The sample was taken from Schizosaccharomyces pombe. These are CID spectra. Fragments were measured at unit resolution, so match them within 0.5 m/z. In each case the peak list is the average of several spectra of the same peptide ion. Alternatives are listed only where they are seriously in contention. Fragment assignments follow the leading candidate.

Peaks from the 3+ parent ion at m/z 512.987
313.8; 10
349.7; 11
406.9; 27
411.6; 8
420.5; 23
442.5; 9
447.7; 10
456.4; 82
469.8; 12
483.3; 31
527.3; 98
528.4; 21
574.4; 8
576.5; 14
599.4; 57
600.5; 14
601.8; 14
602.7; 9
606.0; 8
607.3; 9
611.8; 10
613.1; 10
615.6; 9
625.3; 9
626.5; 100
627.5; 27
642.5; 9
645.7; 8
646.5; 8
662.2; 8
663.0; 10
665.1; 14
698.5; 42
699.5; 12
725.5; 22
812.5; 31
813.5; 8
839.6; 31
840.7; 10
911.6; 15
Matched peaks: 527.3 (y_5); 626.5 (y_6 +V); 313.8 (y_6^2+); 725.5 (y_7 +V); 839.6 (y_8 +N); 420.5 (y_8^2+); 469.8 (y_9^2+ +V); 599.4 (b_5); 698.5 (b_6 +V); 349.7 (b_6^2+); 812.5 (b_7 +N); 406.9 (b_7^2+); 911.6 (b_8 +V); 456.4 (b_8^2+); 483.3 (b_4-NH3); 528.4 (y_5 M+1); 600.5 (b_5 M+1); 627.5 (y_6 M+1); 699.5 (b_6 M+1); 813.5 (b_7 M+1); 840.7 (y_8 M+1)
Best candidate: RLTEVVNVVPVIAK (90%)
Mods: none
Formula: C70H125N19O19
Monoisotopic mass: 1535.9399 Da
Matched intensity: 79%
Cleavages seen: 5 of 13
Source protein: Septin homolog spn2 (spn2, Q09116)
Residues: 166-179
Protein's organism: Schizosaccharomyces pombe